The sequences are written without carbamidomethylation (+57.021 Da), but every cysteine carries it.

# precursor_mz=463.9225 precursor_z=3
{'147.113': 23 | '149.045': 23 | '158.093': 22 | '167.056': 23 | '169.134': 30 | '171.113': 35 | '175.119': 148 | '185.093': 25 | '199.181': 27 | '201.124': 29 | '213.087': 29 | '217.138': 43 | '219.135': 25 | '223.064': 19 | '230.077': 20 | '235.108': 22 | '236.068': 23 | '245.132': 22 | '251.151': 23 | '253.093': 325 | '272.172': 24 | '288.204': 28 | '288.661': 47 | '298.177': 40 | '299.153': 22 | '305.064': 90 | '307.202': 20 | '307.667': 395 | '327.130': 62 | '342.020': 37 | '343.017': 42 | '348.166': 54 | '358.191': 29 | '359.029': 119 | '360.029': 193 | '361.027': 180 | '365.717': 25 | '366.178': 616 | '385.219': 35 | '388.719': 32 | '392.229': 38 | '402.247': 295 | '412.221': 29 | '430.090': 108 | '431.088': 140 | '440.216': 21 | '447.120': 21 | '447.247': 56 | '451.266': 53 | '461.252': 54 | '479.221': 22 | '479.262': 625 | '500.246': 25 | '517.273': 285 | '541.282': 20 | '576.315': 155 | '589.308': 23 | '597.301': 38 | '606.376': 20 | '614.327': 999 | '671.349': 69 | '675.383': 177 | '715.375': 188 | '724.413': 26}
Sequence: DHLLPVTPDNIR - very high
Mods: none
Molecular formula: C61H100N18O19
Calculated mass: 1388.7412 Da
Precursor error: +3.2 ppm
Share of listed intensity explained: 76%
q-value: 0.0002
Protein: Inter-alpha-trypsin inhibitor heavy chain H5 (Itih5, Q8BJD1)
Position in protein: 345-356
Organism: Mus musculus
Neutral mass: 1388.746 Da
Order not shown by the fragments: D1-H2
Peaks accounted for:
{'147.113': 23 = none | '149.045': 23 = none | '158.093': 22 = y1-NH3 | '167.056': 23 = none | '169.134': 30 = none | '171.113': 35 = none | '175.119': 148 = y1 | '185.093': 25 = internal PD-CO | '199.181': 27 = none | '201.124': 29 = internal VT | '213.087': 29 = internal PD | '217.138': 43 = none | '219.135': 25 = none | '223.064': 19 = none | '230.077': 20 = internal DN | '235.108': 22 = none | '236.068': 23 = none | '245.132': 22 = none | '251.151': 23 = internal HL | '253.093': 325 = b2 | '272.172': 24 = none | '288.204': 28 = y2 | '288.661': 47 = b5++ | '298.177': 40 = internal PVT | '299.153': 22 = y5-NH3++ | '305.064': 90 = none | '307.202': 20 = none | '307.667': 395 = y5++ | '327.130': 62 = internal PDN | '342.020': 37 = none | '343.017': 42 = none | '348.166': 54 = b3-H2O | '358.191': 29 = y6++ | '359.029': 119 = none | '360.029': 193 = none | '361.027': 180 = none | '365.717': 25 = none | '366.178': 616 = b3 | '385.219': 35 = y3-NH3 | '388.719': 32 = b7++ | '392.229': 38 = none | '402.247': 295 = y3 | '412.221': 29 = none | '430.090': 108 = none | '431.088': 140 = none | '440.216': 21 = internal PDNI | '447.120': 21 = none | '447.247': 56 = y8-H2O++ | '451.266': 53 = a4 | '461.252': 54 = b4-H2O | '479.221': 22 = none | '479.262': 625 = b4 | '500.246': 25 = y4-NH3 | '517.273': 285 = y4 | '541.282': 20 = none | '576.315': 155 = b5 | '589.308': 23 = none | '597.301': 38 = y5-NH3 | '606.376': 20 = none | '614.327': 999 = y5 | '671.349': 69 = none | '675.383': 177 = b6 | '715.375': 188 = y6 | '724.413': 26 = none}

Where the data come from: Sample source (organism): Mus musculus. Conditions of this sample: material: cerebrospinal fluid. Digestion enzyme: trypsin. Data were collected with HCD fragmentation on Q Exactive HF.